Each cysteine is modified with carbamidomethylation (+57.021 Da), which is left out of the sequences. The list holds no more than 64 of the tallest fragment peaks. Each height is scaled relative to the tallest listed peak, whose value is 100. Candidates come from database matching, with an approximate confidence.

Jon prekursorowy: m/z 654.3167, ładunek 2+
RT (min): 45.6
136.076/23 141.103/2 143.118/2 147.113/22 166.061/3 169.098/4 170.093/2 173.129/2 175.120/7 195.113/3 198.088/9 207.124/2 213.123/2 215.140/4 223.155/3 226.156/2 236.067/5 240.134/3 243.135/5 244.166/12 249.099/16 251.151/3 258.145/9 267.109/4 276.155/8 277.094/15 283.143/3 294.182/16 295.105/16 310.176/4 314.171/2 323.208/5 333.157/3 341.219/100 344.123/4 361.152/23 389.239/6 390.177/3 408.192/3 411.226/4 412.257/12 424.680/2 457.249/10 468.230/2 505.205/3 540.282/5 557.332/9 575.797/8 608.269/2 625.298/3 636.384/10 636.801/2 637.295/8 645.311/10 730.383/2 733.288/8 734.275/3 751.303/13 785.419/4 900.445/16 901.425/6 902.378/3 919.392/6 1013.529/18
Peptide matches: {"(ac)-DHLDNNPALEK": "80%", "anything else": "20%"}
Fragment assignments:
- 147.113: y1
- 258.145: y2-H2O
- 267.109: a2
- 276.155: y2
- 277.094: b2-H2O
- 283.143: NPA internal
- 295.105: b2
- 314.171: ALE internal
- 344.123: DNN internal
- 389.239: y3
- 390.177: b3-H2O
- 408.192: b3
- 411.226: PALE internal
- 424.680: b7++
- 505.205: b4-H2O
- 557.332: y5
- 575.797: y10++
- 645.311: p-H2O++
- 733.288: b6-H2O
- 734.275: b6-NH3
- 751.303: b6
- 785.419: y7
- 900.445: y8
- 919.392: b8
- 1013.529: y9

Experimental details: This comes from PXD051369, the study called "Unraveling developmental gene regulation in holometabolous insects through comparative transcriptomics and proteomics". The sample was obtained from Bombyx mori. Conditions of this sample: material: whole animal; time: pupa, day 3 post-pupation; stage: pupa. The peptides come from proteins digested with trypsin. Setup: Orbitrap Exploris 480, HCD.